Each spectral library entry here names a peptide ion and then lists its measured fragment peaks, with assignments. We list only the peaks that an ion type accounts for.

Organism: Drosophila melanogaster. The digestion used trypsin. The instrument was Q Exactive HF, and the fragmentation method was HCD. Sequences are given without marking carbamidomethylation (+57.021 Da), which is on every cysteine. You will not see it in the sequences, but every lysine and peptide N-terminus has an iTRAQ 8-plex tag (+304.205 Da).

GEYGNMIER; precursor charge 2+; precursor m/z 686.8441
956.424 = 97 b6
882.402 = 162 y7
825.391 = 192 b5
719.341 = 78 y6
491.272 = 123 b2
463.275 = 31 a2
362.228 = 169 b1
335.130 = 46 internal YGN
305.208 = 193 tag ion
304.159 = 112 y2
303.109 = 29 internal GNM
287.134 = 90 y2-NH3
175.117 = 1000 y1
158.091 = 161 y1-NH3
136.074 = 247 Y immonium
112.086 = 162 R-NH3 immonium
104.052 = 163 M immonium
102.054 = 94 E immonium
Chance of being right: 0.99